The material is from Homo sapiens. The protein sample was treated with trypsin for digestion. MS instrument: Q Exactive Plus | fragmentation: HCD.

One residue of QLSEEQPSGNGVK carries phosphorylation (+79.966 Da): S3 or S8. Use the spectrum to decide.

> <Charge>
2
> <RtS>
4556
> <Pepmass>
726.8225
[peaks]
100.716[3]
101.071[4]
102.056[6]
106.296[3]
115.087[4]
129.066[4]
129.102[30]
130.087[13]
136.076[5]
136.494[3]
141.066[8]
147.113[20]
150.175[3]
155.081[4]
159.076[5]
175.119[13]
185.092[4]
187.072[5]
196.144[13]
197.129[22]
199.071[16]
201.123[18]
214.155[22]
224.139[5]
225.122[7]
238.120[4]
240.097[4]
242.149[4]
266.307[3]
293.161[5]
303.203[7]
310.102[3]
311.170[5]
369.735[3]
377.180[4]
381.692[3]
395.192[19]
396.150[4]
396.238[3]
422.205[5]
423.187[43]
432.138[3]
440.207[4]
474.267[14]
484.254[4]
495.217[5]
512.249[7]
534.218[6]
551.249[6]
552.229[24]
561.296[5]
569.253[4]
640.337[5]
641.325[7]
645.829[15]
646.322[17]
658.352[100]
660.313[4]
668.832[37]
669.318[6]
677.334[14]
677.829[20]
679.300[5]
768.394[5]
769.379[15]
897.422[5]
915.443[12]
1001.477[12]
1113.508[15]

S3, not S8, is consistent with y6 at 561.296 and y7 at 658.352. Modified at S3: QLS(+79.97)EEQPSGNGVK.

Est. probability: 99%
Peak identities: {"y7": 658.352, "y1-H2O": 129.102, "a2": 214.155, "precursor-H3PO4²⁺": 677.829, "y1": 147.113, "y8-NH3": 769.379, "y11-H3PO4": 1113.508, "y5": 474.267, "y1-NH3": 130.087, "y7-NH3": 641.325, "internal PSGNGV": 512.249, "b2-NH3": 225.122, "y3": 303.203, "imm. E": 102.056, "y8-H2O": 768.394, "b2-H2O": 224.139, "y6": 561.296, "y7-H2O": 640.337, "b3-H3PO4": 311.170, "b2": 242.149, "a1": 101.071, "b5-H3PO4": 569.253}